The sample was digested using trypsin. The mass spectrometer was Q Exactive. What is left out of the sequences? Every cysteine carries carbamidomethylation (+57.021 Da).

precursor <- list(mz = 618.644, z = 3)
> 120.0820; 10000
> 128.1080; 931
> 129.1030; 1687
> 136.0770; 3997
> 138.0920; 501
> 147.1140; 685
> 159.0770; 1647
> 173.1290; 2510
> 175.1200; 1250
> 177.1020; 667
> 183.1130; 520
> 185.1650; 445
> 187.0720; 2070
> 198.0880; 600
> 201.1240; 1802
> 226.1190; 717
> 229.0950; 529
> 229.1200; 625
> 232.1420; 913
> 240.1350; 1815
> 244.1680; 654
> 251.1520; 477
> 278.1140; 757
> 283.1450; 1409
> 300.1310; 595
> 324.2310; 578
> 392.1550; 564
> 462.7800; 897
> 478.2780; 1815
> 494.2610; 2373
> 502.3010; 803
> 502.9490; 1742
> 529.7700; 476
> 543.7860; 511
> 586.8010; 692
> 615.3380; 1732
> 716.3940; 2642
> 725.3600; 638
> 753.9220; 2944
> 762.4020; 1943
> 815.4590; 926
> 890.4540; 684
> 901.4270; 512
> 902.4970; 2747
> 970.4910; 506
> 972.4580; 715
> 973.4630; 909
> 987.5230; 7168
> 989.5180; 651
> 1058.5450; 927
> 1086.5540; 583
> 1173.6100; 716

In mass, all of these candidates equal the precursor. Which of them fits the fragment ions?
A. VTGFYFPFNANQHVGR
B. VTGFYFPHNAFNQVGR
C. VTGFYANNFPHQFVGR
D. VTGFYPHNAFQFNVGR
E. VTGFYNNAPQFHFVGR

The answer is E, VTGFYNNAPQFHFVGR. The counts of b and y ions that match are 4 for A, 4 for B, 7 for C, 4 for D and 13 for E.

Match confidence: very strong
Assigned peaks: 175.1200 y1+; 232.1420 y2+; 478.2780 y4+; 615.3380 y5+; 762.4020 y6+; 890.4540 y7+; 987.5230 y8+; 494.2610 y8++; 1058.5450 y9+; 529.7700 y9++; 586.8010 y10++; 725.3600 y12++; 201.1240 b2+; 970.4910 y8-NH3+; 183.1130 b2-H2O+; 240.1350 b3-H2O+; 173.1290 a2+; 159.0770 internal-TG; 226.1190 internal-PQ; 229.0950 internal-NN; 278.1140 internal-YN; 300.1310 internal-NNA; 392.1550 internal-YNN; 120.0820 imm F; 136.0770 imm Y